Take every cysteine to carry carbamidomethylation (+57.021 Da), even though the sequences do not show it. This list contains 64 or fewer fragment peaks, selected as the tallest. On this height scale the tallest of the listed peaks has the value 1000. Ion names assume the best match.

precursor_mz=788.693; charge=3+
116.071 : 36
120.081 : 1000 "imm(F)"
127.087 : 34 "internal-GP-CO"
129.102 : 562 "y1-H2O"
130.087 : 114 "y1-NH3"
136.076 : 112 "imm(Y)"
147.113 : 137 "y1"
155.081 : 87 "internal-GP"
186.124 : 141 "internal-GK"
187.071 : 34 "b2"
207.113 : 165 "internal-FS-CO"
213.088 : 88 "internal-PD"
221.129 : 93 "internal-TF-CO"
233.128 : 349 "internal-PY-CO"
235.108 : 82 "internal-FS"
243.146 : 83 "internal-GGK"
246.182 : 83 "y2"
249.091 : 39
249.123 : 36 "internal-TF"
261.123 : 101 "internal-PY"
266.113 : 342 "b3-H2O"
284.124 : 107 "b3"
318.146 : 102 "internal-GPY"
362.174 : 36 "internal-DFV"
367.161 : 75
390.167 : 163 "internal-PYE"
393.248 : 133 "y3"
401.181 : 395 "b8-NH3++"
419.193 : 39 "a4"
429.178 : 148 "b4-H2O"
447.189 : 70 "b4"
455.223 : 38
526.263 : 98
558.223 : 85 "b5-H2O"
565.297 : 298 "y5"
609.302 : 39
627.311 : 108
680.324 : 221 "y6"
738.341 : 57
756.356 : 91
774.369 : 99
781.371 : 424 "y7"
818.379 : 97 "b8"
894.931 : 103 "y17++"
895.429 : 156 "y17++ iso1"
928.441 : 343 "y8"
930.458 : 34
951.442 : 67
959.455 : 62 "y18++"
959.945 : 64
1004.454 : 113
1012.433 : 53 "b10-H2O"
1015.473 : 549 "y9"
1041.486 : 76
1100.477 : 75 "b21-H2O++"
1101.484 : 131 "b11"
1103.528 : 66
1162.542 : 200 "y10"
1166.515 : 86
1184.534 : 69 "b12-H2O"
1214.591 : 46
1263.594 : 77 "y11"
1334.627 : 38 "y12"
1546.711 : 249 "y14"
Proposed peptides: {"EGPYEGGKPDATFSFTDGDFVK": "99%"}
Modifications: none; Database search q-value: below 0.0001; Measured neutral mass: 2363.057 Da; Order taken from the database: E1-G2, G6-K8, P9-D10, G18-D19

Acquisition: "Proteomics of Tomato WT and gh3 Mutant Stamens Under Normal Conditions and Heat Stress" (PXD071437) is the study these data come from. The biological material was derived from Solanum lycopersicum. Sample conditions: strain: Micro-Tom; material: stamens from 10 mm floral buds. enzyme=trypsin. Note that the instrument was Q Exactive.